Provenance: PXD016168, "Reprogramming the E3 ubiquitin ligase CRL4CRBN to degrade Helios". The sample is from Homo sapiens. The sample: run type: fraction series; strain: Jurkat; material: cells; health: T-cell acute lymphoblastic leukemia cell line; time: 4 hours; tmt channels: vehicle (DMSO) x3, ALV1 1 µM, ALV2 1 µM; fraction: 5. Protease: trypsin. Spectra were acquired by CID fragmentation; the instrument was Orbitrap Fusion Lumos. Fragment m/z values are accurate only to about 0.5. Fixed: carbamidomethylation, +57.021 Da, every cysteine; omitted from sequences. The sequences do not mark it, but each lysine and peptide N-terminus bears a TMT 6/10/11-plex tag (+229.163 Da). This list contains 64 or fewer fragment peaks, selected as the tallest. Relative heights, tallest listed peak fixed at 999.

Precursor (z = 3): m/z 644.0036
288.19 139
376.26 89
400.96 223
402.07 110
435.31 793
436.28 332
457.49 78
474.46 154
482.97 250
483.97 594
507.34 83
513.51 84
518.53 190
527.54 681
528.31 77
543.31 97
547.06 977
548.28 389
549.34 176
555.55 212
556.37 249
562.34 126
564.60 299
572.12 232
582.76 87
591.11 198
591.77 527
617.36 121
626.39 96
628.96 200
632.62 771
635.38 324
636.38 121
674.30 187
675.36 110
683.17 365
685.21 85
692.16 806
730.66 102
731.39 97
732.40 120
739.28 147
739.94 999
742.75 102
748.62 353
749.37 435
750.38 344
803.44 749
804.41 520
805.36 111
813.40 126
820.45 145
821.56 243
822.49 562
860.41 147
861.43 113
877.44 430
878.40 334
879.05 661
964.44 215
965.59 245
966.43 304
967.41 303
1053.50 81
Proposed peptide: IAEMEYSGANSIFLR
Posterior probability: 99%
Modifications: only the fixed ones; Formula: C83[13C]4H137N20[15N]O26S; Mass error: +1.1 ppm; Protein: Bystin (BYSL, Q13895); Residues: 329-343; Organism: Homo sapiens; Observed mass: 1928.989 Da
Assigned peaks:
288.19 139 y(2)
376.26 89 ?
400.96 223 ?
402.07 110 ?
435.31 793 y(3)
436.28 332 ?
457.49 78 ?
474.46 154 ?
482.97 250 y(9)++
483.97 594 ?
507.34 83 ?
513.51 84 ?
518.53 190 ?
527.54 681 b(7)++
528.31 77 ?
543.31 97 b(3)
547.06 977 ?
548.28 389 y(4)
549.34 176 y(4) isotope
555.55 212 ?
556.37 249 ?
562.34 126 ?
564.60 299 y(10)++
572.12 232 ?
582.76 87 ?
591.11 198 ?
591.77 527 b(9)++
617.36 121 y(5)-H2O
626.39 96 ?
628.96 200 y(11)++
632.62 771 ?
635.38 324 y(5)
636.38 121 y(5) isotope
674.30 187 b(4)
675.36 110 ?
683.17 365 ?
685.21 85 ?
692.16 806 b(11)++
730.66 102 ?
731.39 97 y(6)-H2O
732.40 120 y(6)-NH3
739.28 147 b(12)-H2O++
739.94 999 ?
742.75 102 ?
748.62 353 b(12)++
749.37 435 y(6)
750.38 344 ?
803.44 749 b(5)
804.41 520 ?
805.36 111 ?
813.40 126 ?
820.45 145 y(7)
821.56 243 ?
822.49 562 ?
860.41 147 y(8)-NH3
861.43 113 ?
877.44 430 y(8)
878.40 334 ?
879.05 661 ?
964.44 215 y(9)
965.59 245 ?
966.43 304 b(6)
967.41 303 ?
1053.50 81 b(7)